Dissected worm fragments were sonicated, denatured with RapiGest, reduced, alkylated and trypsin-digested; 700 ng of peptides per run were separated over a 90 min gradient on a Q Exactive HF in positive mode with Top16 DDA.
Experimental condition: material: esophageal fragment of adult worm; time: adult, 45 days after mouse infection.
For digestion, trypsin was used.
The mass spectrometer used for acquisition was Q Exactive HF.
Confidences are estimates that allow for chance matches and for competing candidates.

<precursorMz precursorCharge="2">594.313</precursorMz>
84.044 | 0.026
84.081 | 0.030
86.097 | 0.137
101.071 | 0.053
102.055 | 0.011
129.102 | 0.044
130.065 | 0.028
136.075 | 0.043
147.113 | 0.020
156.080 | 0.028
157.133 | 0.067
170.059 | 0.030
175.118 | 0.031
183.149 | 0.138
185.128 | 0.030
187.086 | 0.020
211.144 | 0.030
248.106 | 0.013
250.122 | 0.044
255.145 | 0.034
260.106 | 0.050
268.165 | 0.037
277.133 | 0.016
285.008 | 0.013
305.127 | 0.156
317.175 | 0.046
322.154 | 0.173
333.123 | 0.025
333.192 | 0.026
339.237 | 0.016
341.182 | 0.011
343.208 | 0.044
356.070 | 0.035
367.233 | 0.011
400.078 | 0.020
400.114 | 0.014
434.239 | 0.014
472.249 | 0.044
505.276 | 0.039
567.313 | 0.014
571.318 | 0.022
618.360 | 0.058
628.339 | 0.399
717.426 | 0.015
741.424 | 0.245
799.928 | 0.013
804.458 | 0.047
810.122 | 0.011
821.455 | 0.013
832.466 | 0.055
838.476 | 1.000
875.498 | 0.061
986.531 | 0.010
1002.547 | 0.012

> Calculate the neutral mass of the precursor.
1186.611 Da, obtained as 2 × (m/z − 1.00728).

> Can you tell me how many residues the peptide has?
It contains 10 residues.

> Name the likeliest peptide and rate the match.
WYPLGVEAPR - confident

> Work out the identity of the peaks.
mz,ion
84.044,immonium E-H2O
86.097,immonium L/I
102.055,immonium E
136.075,immonium Y
175.118,y1
183.149,int PL-CO
211.144,int PL
255.145,y2-NH3
268.165,int PLG
322.154,a2
343.208,y3
367.233,int PLGV
472.249,y4
567.313,int PLGVEA
571.318,y5
628.339,y6
741.424,y7
821.455,y8-NH3
838.476,y8
Probably mixed in: ALQASVLATWK, charge 2, m/z 594.34; its peaks: y1 147.113, b2 185.128, y2 333.192, y3 434.239, y4 505.276, y5 618.360, y6 717.426, y7 804.458, y8 875.498